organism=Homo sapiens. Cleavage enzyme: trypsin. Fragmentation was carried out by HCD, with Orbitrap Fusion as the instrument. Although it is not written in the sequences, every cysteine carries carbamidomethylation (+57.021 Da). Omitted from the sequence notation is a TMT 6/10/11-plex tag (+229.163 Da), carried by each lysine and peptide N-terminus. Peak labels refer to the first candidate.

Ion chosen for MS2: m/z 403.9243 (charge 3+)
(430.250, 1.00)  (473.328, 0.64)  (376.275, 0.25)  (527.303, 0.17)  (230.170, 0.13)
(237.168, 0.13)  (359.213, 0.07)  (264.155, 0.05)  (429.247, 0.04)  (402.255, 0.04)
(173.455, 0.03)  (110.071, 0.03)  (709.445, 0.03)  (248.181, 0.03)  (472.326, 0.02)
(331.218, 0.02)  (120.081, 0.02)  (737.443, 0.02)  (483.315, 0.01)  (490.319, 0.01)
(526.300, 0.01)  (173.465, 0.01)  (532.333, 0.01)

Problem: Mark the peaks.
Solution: 230.17 (intact tag); 237.17 (y2^2); 331.22 (a1); 359.21 (b1); 376.28 (y1); 402.26 (a2); 430.25 (b2); 473.33 (y2); 527.30 (b3); 709.45 (a5); 737.44 (b5)

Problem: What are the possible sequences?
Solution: EAPPIPK, 0.98

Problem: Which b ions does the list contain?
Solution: b1, b2, b3 and b5.